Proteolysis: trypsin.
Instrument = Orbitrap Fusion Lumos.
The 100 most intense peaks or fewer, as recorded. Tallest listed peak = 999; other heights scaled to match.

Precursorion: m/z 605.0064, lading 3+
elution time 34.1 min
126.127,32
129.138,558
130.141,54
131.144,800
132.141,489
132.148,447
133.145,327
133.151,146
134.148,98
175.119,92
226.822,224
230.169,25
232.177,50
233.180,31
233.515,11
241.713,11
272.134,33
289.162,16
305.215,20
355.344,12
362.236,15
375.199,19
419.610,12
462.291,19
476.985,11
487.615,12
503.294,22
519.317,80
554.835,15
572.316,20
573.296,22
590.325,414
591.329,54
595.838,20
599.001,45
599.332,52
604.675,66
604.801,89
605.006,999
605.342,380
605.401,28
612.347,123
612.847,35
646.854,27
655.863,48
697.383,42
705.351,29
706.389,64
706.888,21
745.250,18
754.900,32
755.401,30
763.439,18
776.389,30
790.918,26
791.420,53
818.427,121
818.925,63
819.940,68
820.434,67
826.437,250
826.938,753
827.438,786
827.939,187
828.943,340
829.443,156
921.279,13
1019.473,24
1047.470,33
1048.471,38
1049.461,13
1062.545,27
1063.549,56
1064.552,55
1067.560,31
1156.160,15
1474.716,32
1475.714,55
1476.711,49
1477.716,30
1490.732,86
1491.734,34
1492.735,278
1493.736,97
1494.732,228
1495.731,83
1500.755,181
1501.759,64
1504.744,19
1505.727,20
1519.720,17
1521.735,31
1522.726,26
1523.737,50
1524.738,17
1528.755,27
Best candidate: (+304.21)-GK(+304.21)ENADSTLNR
Confidence: 99%
Calculated mass: 1811.9987 Da
Matched intensity: 52%
Neutral mass: 1811.997 Da
Order not fixed by the main ion series: none
Fragment annotation: 126.127: tag reporter, 129.138: tag reporter, 130.141: tag reporter, 131.144: tag reporter, 132.141: tag reporter, 132.148: tag reporter, 133.145: tag reporter, 133.151: tag reporter, 134.148: tag reporter, 175.119: y_1, 272.134: y_2-17, 289.162: y_2, 305.215: cleaved tag, 362.236: b_1, 462.291: b_3^2, 503.294: y_4, 519.317: b_4^2, 554.835: b_5^2, 572.316: y_5-18, 573.296: y_5-17, 590.325: y_5, 591.329: y_5 M+1, 599.001: p-18^3, 599.332: p-18^3 M+1, 605.006: p^3, 605.342: p^3 M+1, 612.347: b_6^2, 612.847: b_6^2 M+1, 646.854: b_7-18^2, 655.863: b_7^2, 697.383: b_8-18^2, 705.351: y_6, 706.389: b_8^2, 706.888: b_8^2 M+1, 776.389: y_7, 1019.473: y_9